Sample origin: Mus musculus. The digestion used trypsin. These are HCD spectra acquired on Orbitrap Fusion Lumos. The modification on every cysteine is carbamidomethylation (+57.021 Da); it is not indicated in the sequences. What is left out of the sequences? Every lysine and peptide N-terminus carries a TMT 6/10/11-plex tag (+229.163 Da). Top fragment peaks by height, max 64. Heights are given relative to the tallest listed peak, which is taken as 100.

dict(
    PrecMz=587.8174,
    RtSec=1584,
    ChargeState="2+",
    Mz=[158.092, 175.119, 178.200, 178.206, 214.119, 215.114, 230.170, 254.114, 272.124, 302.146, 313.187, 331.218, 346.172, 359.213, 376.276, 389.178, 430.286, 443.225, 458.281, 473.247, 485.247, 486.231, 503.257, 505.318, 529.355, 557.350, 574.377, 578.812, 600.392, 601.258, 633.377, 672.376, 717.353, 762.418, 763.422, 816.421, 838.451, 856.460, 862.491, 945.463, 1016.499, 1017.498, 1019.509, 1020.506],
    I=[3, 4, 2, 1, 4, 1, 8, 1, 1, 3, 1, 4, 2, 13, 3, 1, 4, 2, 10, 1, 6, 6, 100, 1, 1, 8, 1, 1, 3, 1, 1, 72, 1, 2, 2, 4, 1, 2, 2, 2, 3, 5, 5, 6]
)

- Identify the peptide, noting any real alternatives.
  EVVDPSSGR
Match confidence: 0.99

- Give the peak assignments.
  {"503.26": "y5", "672.38": "b4", "359.21": "b1", "458.28": "b2", "557.35": "b3", "230.17": "intact tag", "486.23": "y5-17", "485.25": "y5-18", "816.42": "y8", "331.22": "a1", "175.12": "y1", "430.29": "a2", "158.09": "y1-17", "302.15": "y3-17", "856.46": "b6", "215.11": "y2-17", "578.81": "precursor-18^2+", "529.36": "a3", "254.11": "int. PSS-18", "389.18": "y4-17", "838.45": "b6-18", "717.35": "y7", "601.26": "y6-17", "272.12": "int. PSS"}

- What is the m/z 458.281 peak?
  m/z 458.281: b2, the first 2 residues (EV), charge 1+.